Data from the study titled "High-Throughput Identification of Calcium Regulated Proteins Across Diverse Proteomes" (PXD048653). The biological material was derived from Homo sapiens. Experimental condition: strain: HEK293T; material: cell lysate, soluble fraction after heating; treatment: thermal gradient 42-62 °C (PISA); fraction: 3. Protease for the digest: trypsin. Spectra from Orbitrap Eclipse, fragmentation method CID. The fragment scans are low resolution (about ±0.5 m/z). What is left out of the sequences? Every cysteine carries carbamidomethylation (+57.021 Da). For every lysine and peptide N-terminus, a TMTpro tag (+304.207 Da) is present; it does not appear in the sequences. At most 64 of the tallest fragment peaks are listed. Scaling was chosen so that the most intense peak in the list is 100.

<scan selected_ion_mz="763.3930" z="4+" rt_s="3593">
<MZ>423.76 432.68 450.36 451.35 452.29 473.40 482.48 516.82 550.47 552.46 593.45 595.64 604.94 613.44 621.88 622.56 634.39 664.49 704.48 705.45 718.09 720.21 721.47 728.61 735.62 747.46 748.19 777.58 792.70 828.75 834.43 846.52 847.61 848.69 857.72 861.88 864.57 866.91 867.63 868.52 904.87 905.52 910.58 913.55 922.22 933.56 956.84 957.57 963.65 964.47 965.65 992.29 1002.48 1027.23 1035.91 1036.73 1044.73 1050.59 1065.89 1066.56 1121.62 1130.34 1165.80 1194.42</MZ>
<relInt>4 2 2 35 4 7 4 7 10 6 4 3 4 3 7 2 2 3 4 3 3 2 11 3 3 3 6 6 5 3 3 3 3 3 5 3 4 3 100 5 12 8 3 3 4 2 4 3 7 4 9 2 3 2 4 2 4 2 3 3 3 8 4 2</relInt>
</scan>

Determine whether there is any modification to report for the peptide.
No modifications to list.

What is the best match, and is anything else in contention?
SLEETVSASEEENVGHQQAGNVK
How sure: high

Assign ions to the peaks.
y1 (451.35), y1 isotope (452.29), y2 (550.47), b3 (634.39), y3 (664.49), y4 (721.47), y5 (792.70), b5 (864.57), b14++ (904.87), b6 (963.65), b6 isotope (964.47), y15++ (965.65), b7 (1050.59), b8 (1121.62), b18++ (1130.34)

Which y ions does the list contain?
y1, y2, y3, y4, y5 and y15.

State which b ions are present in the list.
b3, b5, b6, b7, b8, b14 and b18.

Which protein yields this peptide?
MRN complex-interacting protein (MRNIP, Q6NTE8), residues 73 to 95.